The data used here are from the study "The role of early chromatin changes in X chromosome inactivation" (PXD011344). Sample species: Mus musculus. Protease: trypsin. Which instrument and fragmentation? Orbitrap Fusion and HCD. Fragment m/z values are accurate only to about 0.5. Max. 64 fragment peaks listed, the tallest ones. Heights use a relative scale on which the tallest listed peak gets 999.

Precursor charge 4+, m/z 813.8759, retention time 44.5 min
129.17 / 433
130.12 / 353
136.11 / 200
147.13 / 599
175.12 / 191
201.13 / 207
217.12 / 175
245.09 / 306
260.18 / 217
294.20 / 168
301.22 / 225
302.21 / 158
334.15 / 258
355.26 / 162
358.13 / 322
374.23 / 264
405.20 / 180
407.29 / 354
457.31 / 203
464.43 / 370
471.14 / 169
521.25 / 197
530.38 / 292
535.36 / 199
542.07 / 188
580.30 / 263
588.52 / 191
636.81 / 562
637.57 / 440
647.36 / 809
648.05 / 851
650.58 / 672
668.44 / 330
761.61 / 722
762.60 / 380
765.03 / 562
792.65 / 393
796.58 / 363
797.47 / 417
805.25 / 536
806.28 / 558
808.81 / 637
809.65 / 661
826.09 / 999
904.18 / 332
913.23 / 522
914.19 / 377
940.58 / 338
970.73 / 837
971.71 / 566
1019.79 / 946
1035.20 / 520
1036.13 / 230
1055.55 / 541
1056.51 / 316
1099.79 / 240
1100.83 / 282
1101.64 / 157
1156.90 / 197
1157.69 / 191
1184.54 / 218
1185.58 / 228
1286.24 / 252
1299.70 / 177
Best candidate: RYVSGKRPDYAPMESSDEEDEEFQFIK 99%
PTMs: none | Formula: C142H210N36O50S | Theoretical neutral mass: 3251.4717 Da | Error: +0.9 ppm | Intensity explained: 40% | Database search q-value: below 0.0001 | Protein match: Microfibrillar-associated protein 1A (Mfap1a, C0HKD8) | Location: 38-64 | Neutral mass: 3251.474 Da | Residues whose order the peaks leave open: R1-D9, Y10-M13
Interpreted peaks: 129.17 a1 or y1-H2O, 136.11 immonium Y, 147.13 y1, 260.18 y2, 407.29 y3, 530.38 b9²⁺, 535.36 y4, 580.30 b15³⁺, 647.36 b11²⁺ or b17³⁺, 761.61 b13²⁺, 809.65 parent-H2O⁴⁺, 826.09 b14²⁺, 913.23 b16²⁺, 940.58 y7, 970.73 b17²⁺, 1035.20 b18²⁺, 1055.55 y8, 1056.51 y8 13C, 1099.79 b19²⁺, 1156.90 b20²⁺, 1184.54 y9, 1286.24 b22²⁺